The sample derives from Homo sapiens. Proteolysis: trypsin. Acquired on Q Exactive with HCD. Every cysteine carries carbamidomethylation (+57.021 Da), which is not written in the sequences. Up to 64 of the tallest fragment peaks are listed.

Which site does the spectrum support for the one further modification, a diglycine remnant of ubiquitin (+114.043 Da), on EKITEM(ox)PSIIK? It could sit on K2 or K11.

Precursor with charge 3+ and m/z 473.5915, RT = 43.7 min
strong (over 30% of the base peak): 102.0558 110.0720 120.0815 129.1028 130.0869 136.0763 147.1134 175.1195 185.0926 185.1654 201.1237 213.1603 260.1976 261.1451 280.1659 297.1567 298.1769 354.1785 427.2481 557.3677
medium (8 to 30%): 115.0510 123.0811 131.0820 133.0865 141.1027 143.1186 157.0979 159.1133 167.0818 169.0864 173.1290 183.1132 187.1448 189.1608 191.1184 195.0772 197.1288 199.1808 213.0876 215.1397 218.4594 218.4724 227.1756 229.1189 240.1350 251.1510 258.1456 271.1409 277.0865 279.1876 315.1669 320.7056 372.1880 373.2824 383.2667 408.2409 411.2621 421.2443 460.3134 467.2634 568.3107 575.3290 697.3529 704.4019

EK(gg)ITEM(ox)PSIIK, modified at K2. On the basis of y1 at 147.1134, y2 at 260.1976 and y5 at 557.3677, the site that fits is K2, not K11.

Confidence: high
Peak labels:
a1: 102.0558
y1-H2O: 129.1028
y1-NH3: 130.0869
y1: 147.1134
y3^2: 187.1448
y2: 260.1976
y5^2: 279.1876
int. PSI-H2O: 280.1659
int. PSI: 298.1769
b2-H2O: 354.1785
b2: 372.1880
y3: 373.2824
int. PSII: 411.2621
y4: 460.3134
b3-H2O: 467.2634
y5: 557.3677
b4-H2O: 568.3107
b5-H2O: 697.3529
y6: 704.4019